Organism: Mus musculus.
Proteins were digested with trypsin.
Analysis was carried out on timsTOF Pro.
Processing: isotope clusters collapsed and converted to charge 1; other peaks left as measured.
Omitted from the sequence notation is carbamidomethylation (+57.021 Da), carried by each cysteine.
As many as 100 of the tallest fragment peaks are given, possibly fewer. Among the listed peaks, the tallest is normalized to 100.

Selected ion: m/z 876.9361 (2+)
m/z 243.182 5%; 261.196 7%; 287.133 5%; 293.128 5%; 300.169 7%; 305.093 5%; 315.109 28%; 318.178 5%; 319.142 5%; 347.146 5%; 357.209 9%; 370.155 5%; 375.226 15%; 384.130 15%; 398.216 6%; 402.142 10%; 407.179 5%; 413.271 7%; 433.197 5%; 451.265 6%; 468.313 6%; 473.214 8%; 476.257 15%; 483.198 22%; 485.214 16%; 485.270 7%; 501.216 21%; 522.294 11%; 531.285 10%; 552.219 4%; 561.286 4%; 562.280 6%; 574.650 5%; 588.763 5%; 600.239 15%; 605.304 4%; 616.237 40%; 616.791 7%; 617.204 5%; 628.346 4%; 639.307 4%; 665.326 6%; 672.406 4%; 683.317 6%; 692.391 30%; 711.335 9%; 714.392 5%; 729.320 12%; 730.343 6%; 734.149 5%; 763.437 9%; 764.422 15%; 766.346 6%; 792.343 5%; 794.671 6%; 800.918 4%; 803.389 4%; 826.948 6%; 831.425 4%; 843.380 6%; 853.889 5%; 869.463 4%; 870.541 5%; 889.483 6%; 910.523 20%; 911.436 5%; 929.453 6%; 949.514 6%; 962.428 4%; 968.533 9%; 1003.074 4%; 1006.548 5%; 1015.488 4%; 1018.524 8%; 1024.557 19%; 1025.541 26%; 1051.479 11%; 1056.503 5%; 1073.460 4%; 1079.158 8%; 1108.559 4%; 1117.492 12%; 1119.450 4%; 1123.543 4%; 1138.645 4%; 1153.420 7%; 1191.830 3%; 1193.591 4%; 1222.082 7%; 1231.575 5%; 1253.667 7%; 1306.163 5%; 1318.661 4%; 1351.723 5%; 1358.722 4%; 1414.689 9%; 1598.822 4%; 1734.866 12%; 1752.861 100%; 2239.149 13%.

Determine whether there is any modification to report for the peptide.
Modifications to report: none.

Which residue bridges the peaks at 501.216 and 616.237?
Gap 115.021: aspartate (D), residue mass 115.027.

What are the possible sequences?
PGCSVDLGGFAGLFDLK (0.99)

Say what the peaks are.
  1752.86 precursor
  616.24 b6
  692.39 y6
  315.11 b3
  483.20 b5-H2O
  501.22 b5
  1024.56 y10
  384.13 b4-H2O
  375.23 y3
  729.32 b7
  522.29 y4
  402.14 b4
  763.44 y7
  357.21 y3-H2O
  473.21 a5
  949.51 y9-H2O
  843.38 b9
  305.09 int. GCS
  1231.58 b13
  318.18 int. GLF
  1351.72 y13
  1006.55 y10-H2O

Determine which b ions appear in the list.
b3, b4, b5, b6, b7, b9 and b13.

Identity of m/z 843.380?
m/z: 843.380 | Ion: b9 | Description: the first 9 residues (PGCSVDLGG), charge 1+

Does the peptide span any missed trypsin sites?
Count: 0.

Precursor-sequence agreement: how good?
Calculated m/z 876.9349 implies an error of +1.4 ppm.